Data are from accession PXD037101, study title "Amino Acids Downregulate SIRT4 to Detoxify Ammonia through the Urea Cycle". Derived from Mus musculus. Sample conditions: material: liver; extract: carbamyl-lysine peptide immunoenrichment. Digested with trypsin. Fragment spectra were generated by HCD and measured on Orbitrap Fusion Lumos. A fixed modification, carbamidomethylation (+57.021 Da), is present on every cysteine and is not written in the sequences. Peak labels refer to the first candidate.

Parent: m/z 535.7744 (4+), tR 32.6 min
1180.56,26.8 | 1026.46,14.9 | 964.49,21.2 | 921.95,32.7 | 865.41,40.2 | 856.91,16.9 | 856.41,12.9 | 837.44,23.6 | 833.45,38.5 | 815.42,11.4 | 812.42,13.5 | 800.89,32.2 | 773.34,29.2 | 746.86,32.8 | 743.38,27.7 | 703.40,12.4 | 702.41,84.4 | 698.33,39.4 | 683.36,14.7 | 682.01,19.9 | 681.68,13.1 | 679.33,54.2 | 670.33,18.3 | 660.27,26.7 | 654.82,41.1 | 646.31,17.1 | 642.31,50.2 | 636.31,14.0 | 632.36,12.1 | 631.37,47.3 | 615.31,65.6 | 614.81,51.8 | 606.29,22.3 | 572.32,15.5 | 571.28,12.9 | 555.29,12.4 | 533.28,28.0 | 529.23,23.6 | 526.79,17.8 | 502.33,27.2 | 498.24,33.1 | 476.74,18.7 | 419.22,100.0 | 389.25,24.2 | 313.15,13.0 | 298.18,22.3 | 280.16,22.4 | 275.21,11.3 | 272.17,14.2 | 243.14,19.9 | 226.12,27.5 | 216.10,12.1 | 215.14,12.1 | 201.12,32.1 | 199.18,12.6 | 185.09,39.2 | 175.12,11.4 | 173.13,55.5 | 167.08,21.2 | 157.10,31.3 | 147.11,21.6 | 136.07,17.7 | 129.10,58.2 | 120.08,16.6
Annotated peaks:
175.12,y1
272.17,y2
572.32,y5
837.44,y7
419.22,y7^2+
476.74,y8^2+
533.28,y9^2+
614.81,y10^2+
679.33,y11^2+
743.38,y12^2+
800.89,y13^2+
865.41,y14^2+
921.95,y15^2+
681.68,y17^3+
185.09,b2
298.18,b3
856.91,b15^2+
555.29,y5-NH3
683.36,y6-NH3
606.29,y10-NH3^2+
670.33,y11-H2O^2+
856.41,y14-H2O^2+
167.08,b2-H2O
280.16,b3-H2O
157.10,a2
173.13,int(SL-CO)
201.12,int(SL)
216.10,int(QS)
136.07,imm Y
615.31,y10^2+ M+1
682.01,y17^3+ M+1
Interpretation: PSLLEDKEYLDHQSGRPR
Match confidence: 99%
Modifications: none
Chemical formula: C92H146N28O31
Theoretical neutral mass: 2139.0709 Da
Error: -1.1 ppm
Matched intensity: 51%
Backbone bonds with an ion: 15 of 17
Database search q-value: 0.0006
Source protein: Glycine N-acyltransferase-like protein (Gm4952, Q5FW57)
Residues: 144-161
Neutral mass: 2139.068 Da